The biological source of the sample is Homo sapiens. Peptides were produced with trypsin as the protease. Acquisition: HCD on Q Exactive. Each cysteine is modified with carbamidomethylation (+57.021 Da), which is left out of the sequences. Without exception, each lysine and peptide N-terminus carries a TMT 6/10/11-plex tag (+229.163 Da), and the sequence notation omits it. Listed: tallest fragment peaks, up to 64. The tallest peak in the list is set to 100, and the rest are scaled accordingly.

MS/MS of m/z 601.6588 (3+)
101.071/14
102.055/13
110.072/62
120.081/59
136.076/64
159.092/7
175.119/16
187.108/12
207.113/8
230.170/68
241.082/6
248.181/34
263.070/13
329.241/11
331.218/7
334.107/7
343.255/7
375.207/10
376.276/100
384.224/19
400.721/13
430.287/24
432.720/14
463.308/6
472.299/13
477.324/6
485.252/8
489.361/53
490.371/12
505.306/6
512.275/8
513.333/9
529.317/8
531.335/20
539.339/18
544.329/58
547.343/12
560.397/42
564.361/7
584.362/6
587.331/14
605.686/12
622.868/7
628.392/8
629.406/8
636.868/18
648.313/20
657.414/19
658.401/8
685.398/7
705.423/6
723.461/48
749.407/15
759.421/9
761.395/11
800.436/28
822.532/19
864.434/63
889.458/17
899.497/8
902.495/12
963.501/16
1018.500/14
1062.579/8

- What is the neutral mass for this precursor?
  Subtract 1.00728 from the m/z and multiply the result by 3: 1801.955 Da.

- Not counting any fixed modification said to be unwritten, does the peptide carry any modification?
  No.

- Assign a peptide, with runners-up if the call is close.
  VTNLQEGAIYYFR, 99%

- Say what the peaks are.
  230.170	intact tag
136.076	imm(Y)
120.081	imm(F)
544.329	b3
430.287	b2
648.313	y4
657.414	b4
889.458	y7
175.119	y1
1018.500	y8
101.071	imm(Q)
102.055	imm(E)
329.241	b1
761.395	y5
485.252	y3

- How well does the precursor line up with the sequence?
  The theoretical m/z is 601.6595, which gives an error of -1.1 ppm.

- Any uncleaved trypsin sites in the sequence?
  None were missed.

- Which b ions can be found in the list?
  b1, b2, b3 and b4.

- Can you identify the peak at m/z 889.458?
  Ion: y7. m/z: 889.458. Corresponds to the last 7 residues (GAIYYFR), charge 1+.